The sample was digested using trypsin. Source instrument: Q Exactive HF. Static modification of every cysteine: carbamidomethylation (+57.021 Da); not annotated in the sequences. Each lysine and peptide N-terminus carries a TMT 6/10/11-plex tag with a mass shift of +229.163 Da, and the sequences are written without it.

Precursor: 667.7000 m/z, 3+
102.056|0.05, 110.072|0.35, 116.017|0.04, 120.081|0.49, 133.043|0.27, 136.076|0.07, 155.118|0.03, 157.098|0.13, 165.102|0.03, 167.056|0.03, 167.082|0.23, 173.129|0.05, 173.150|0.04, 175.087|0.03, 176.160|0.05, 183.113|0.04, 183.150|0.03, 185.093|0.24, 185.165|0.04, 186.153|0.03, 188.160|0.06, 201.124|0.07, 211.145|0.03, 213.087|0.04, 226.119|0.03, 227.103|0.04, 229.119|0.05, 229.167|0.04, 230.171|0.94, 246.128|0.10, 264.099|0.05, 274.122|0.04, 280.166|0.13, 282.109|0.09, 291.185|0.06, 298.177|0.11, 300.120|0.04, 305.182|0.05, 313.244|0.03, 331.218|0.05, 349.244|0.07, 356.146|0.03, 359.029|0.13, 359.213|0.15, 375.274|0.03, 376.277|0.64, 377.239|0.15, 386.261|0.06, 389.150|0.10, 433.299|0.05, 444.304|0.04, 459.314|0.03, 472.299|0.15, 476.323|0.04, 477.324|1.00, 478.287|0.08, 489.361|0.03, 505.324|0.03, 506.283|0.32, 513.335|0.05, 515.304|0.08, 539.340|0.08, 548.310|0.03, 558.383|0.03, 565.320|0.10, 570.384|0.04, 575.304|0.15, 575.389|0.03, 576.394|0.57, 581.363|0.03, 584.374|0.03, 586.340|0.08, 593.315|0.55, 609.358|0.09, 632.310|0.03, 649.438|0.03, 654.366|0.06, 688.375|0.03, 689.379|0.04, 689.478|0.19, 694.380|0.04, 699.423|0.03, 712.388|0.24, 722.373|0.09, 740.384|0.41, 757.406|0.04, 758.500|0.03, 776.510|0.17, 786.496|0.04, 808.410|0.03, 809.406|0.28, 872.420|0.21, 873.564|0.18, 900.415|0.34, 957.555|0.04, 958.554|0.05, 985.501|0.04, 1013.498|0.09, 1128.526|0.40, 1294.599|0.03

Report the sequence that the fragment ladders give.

Taking the precursor at m/z 667.7000 with its charge of 3+, we get a neutral mass of 2000.078 Da.

y series, C-terminal residue first, counted from water plus a proton (19.018):
y1 376.277: +357.259 = K(+229.16)
y2 477.324: +101.047 = T
y3 576.394: +99.070 = V
y4 689.478: +113.084 = L/I
y5 776.510: +87.032 = S
y6 873.564: +97.054 = P
From the end of the y ladder to the whole peptide (MH+): 1127.52 = an unread stretch

b-ion ladder, read starting at the N-terminus, from a single proton (1.007):
b1 377.239: +376.232 = F with the terminal +229.16
b2 506.283: +129.044 = E
b3 593.315: +87.032 = S
b4 740.384: +147.069 = F
b5 900.415: +160.031 = C(+57.02)
b6 1013.498: +113.083 = L/I
b7 1128.526: +115.028 = D

Assigned peptide FESFCLDPSLVTK, theoretical mass 2000.069 Da. These steps cannot tell L from I.

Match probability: 0.99
Assigned peaks: y_2 477.324; cleaved tag 230.171; y_1 376.277; y_3 576.394; b_3 593.315; immonium F 120.081; b_4 740.384; b_7 1128.526; b_5 900.415; b_2 506.283; immonium C(cam) 133.043; internal PS 185.093; a_4 712.388; internal PS-H2O 167.082; a_5 872.420; y_4 689.478; y_6 873.564; y_5 776.510; b_3-H2O 575.304; b_1 377.239; internal PSL-H2O 280.166; internal PS-CO 157.098; internal PSL 298.177; internal CL-CO 246.128; internal CLD 389.150; a_3 565.320; internal DPS-H2O 282.109; b_6 1013.498; b_4-H2O 722.373; a_2 478.287; a_1 349.244; internal SL 201.124; immonium E 102.056; internal SL-CO 173.129; internal LD 229.119; internal CL 274.122; internal DP 213.087; a_6 985.501; internal DPS 300.120; internal SL-H2O 183.113; y_3-H2O 558.383; b_9-H2O 1294.599; y_5-H2O 758.500; y_2-H2O 459.314